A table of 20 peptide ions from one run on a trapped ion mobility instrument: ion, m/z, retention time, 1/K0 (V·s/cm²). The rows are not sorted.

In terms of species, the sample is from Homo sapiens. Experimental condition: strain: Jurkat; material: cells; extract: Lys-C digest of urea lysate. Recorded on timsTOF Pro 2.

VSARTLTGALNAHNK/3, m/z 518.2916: 22.1 min, 1/K0 0.839
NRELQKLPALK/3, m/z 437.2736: 22.2 min, 1/K0 0.827
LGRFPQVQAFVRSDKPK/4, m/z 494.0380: 27.4 min, 1/K0 0.855
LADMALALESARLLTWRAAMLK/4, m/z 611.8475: 48.1 min, 1/K0 0.900
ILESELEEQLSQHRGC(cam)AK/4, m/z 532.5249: 28.2 min, 1/K0 0.797
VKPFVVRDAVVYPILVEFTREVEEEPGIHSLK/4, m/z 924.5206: 47.5 min, 1/K0 1.133
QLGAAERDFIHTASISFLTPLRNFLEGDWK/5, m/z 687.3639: 53.8 min, 1/K0 1.000
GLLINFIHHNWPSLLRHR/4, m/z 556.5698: 38.2 min, 1/K0 0.875
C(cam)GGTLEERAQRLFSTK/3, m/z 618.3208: 30.0 min, 1/K0 0.873
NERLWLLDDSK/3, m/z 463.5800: 33.4 min, 1/K0 0.750
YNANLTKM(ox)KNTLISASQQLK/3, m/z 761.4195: 37.7 min, 1/K0 1.014
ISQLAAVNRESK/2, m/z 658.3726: 19.1 min, 1/K0 0.995
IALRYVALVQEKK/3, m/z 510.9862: 28.2 min, 1/K0 0.817
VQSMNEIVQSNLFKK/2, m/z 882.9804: 33.1 min, 1/K0 1.112
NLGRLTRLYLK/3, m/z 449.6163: 27.4 min, 1/K0 0.758
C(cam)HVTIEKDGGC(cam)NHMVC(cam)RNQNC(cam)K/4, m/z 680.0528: 15.3 min, 1/K0 0.882
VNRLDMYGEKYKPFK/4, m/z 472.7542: 25.0 min, 1/K0 0.772
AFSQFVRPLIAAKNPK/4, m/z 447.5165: 30.4 min, 1/K0 0.795
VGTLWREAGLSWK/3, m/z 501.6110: 34.7 min, 1/K0 0.775
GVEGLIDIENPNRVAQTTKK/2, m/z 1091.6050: 29.5 min, 1/K0 1.246